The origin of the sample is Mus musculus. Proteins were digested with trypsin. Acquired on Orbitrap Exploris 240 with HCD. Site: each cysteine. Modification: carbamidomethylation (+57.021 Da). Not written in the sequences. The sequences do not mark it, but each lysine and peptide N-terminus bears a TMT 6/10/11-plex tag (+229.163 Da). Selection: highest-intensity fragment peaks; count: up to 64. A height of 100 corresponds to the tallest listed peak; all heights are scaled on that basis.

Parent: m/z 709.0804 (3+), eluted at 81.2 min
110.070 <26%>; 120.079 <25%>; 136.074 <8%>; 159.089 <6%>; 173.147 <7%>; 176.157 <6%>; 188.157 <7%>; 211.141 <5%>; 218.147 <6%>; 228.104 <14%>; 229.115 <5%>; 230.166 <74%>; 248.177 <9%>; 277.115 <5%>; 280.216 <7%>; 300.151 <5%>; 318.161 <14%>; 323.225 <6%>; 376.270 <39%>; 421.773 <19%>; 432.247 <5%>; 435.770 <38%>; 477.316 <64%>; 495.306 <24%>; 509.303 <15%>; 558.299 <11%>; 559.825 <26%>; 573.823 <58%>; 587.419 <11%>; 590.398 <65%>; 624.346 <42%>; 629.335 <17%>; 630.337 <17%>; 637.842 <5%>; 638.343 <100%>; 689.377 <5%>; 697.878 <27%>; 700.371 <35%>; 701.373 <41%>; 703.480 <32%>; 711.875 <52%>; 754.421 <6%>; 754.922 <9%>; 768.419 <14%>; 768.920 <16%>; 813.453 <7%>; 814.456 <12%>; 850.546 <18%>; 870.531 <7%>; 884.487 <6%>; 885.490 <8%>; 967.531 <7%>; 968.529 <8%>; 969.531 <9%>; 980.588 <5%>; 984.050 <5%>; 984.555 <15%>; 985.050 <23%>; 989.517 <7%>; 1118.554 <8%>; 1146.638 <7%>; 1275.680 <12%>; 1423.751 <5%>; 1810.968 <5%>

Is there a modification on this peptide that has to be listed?
Yes, deamidation on Q6.

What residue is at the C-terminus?
K, that is, lysine.

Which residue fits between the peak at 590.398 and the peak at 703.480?
The difference is 113.082, which corresponds to leucine or isoleucine (L/I), residue mass 113.084.

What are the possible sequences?
- KGPEFQ[Deamidated]EFLLTK (confident, 99%)

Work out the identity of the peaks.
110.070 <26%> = none; 120.079 <25%> = imm F; 136.074 <8%> = none; 159.089 <6%> = none; 173.147 <7%> = none; 176.157 <6%> = none; 188.157 <7%> = none; 211.141 <5%> = none; 218.147 <6%> = none; 228.104 <14%> = none; 229.115 <5%> = none; 230.166 <74%> = whole tag; 248.177 <9%> = none; 277.115 <5%> = internal EF; 280.216 <7%> = none; 300.151 <5%> = none; 318.161 <14%> = none; 323.225 <6%> = none; 376.270 <39%> = y1; 421.773 <19%> = none; 432.247 <5%> = none; 435.770 <38%> = b4 2+; 477.316 <64%> = y2; 495.306 <24%> = none; 509.303 <15%> = b5 2+; 558.299 <11%> = none; 559.825 <26%> = none; 573.823 <58%> = b6 2+; 587.419 <11%> = b1; 590.398 <65%> = y3; 624.346 <42%> = none; 629.335 <17%> = b7-H2O 2+; 630.337 <17%> = none; 637.842 <5%> = none; 638.343 <100%> = b7 2+; 689.377 <5%> = none; 697.878 <27%> = none; 700.371 <35%> = none; 701.373 <41%> = none; 703.480 <32%> = y4; 711.875 <52%> = b8 2+; 754.421 <6%> = none; 754.922 <9%> = none; 768.419 <14%> = b9 2+; 768.920 <16%> = b9 2+ isotope; 813.453 <7%> = none; 814.456 <12%> = none; 850.546 <18%> = y5; 870.531 <7%> = b4; 884.487 <6%> = none; 885.490 <8%> = none; 967.531 <7%> = none; 968.529 <8%> = none; 969.531 <9%> = none; 980.588 <5%> = none; 984.050 <5%> = none; 984.555 <15%> = none; 985.050 <23%> = none; 989.517 <7%> = none; 1118.554 <8%> = none; 1146.638 <7%> = b6; 1275.680 <12%> = b7; 1423.751 <5%> = none; 1810.968 <5%> = none

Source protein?
Rap1 GTPase-activating protein 1 (Rap1gap, A2ALS5), residues 357 to 368.

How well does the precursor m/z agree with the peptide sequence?
Against the calculated m/z of 709.0886, the error is -11.5 ppm.

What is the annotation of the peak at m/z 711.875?
mz=711.875; ion=b8 2+; description=the first 8 residues (KGPEFQEF), charge 2+

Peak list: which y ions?
y1, y2, y3, y4 and y5.